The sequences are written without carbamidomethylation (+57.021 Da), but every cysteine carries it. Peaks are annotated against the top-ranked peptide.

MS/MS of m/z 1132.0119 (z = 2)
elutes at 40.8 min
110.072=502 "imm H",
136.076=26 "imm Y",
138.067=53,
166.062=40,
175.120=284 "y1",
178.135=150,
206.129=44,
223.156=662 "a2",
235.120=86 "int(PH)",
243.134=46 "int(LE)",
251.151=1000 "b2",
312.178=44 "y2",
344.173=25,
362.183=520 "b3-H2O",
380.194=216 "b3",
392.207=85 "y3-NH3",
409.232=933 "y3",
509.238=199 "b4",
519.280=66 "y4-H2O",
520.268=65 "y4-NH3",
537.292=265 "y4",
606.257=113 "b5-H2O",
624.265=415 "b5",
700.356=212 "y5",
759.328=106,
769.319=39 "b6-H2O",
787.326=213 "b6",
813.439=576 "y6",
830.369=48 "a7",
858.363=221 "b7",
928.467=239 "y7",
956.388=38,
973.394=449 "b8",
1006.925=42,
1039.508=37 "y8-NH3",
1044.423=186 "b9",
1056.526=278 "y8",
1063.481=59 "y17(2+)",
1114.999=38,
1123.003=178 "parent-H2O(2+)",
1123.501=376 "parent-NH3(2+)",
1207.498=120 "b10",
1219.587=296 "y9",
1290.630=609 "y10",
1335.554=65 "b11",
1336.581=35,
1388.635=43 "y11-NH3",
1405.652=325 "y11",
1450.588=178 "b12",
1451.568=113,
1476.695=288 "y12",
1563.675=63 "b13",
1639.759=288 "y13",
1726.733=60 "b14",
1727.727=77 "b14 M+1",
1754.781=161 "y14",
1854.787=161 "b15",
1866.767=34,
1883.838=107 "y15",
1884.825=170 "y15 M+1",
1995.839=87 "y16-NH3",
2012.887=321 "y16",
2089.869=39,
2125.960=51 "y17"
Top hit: HLEEDYADAYQDLYQPHR
Match probability: 99%
Modified residues: none | Formula: C100H139N27O34 | Protein match: Voltage-dependent L-type calcium channel subunit beta-3 (CACNB3, P54284) | Location: 424-441 | Precursor neutral mass: 2262.009 Da

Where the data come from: The sample originates from Homo sapiens. Digestion enzyme: trypsin. Fragmentation used: HCD.